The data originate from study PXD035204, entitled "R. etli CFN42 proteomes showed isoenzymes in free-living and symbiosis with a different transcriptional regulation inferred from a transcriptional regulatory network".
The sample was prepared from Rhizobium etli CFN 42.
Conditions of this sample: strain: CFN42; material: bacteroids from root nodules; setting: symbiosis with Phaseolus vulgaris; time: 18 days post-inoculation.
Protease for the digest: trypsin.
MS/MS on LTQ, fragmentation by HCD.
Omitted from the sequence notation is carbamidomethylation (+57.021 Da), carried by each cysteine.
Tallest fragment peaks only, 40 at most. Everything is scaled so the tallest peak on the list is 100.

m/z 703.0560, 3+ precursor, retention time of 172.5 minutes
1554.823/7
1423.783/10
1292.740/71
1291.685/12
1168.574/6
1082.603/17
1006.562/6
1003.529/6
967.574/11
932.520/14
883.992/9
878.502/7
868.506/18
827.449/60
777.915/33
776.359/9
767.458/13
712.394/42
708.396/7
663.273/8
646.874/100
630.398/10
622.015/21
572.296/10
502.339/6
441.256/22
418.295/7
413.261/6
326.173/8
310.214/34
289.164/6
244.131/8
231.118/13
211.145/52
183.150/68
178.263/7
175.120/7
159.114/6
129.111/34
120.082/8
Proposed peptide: SGVPIVMMPLDVTHQLLTR 99%
Modifications: none | Monoisotopic mass: 2106.1330 Da | Precursor error: +6.3 ppm | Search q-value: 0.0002 | Taxon: Rhizobium etli | Neutral mass: 2106.146 Da | Order not fixed by the main ion series: S1-V3, P9-L10, L16-T18
Peak annotations: 175.120 (y(1)), 183.150 (int. PI-CO), 211.145 (int. PI), 231.118 (int. VM), 244.131 (b(3)), 310.214 (int. VPI), 326.173 (int. PLD), 441.256 (int. PIVM), 502.339 (y(4)), 572.296 (int. PIVMM), 622.015 (y(16)+++), 630.398 (y(5)), 646.874 (y(11)++), 712.394 (y(12)++), 767.458 (y(6)), 777.915 (y(13)++), 827.449 (y(14)++), 868.506 (y(7)), 883.992 (y(15)++), 932.520 (y(16)++), 967.574 (y(8)), 1082.603 (y(9)), 1292.740 (y(11)), 1423.783 (y(12)), 1554.823 (y(13))